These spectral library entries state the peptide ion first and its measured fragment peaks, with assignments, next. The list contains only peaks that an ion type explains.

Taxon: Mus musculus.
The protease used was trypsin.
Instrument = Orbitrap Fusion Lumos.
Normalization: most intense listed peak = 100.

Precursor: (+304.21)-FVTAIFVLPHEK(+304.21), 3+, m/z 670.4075
110.071	25	Imm-H
120.080	46	Imm-F
207.124	5	internal PH-CO
235.118	20	internal PH
305.214	16	cleaved tag
424.287	6	a1
451.319	58	y1
452.282	26	b1
551.351	16	b2
562.351	7	y2-H2O
580.362	50	y2
634.388	21	b3-H2O
652.398	22	b3
695.441	5	a4
699.410	4	y3-H2O
705.424	30	b4-H2O
717.421	59	y3
723.435	100	b4
808.525	6	a5
814.473	81	y4
836.519	99	b5
927.553	6	y5
955.593	5	a6
983.587	47	b6
1082.655	16	b7
ID confidence: confident

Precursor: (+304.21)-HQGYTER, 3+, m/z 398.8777
110.071	100	Imm-H
112.087	4	Imm-R-NH3
136.076	41	Imm-Y
158.092	15	y1-NH3
175.119	55	y1
186.087	4	internal QG
193.097	12	internal GY-CO
203.102	8	internal TE-CO
221.092	6	internal GY
221.640	19	b1²⁺
231.097	12	internal TE
285.669	8	b2²⁺
286.151	6	y2-H2O
287.135	9	y2-NH3
304.129	9	internal GYT-H2O
304.161	14	y2
305.214	52	cleaved tag
305.667	5	b3-NH3²⁺
322.141	5	internal GYT
387.198	4	y3-H2O
388.183	10	y3-NH3
405.209	29	y3
414.278	41	a1
442.273	47	b1
542.335	4	a2
568.272	16	y4
625.293	53	y5
627.353	9	b3
735.341	12	y6-H2O
736.325	28	y6-NH3
753.351	22	y6
ID confidence: confident

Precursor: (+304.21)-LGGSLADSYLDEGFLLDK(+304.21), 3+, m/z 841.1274
120.080	44	Imm-F
136.075	40	Imm-Y
302.097	7	internal DEG
305.214	28	cleaved tag
418.298	30	b1
451.319	100	y1
532.340	11	b3
566.346	38	y2
619.372	17	b4
679.430	24	y3
714.444	8	b5-H2O
732.455	28	b5
792.514	12	y4
803.494	30	b6
918.519	17	b7
987.541	15	b8-H2O
1005.551	17	b8
1150.604	9	b9-H2O
1168.612	12	b9
ID confidence: confident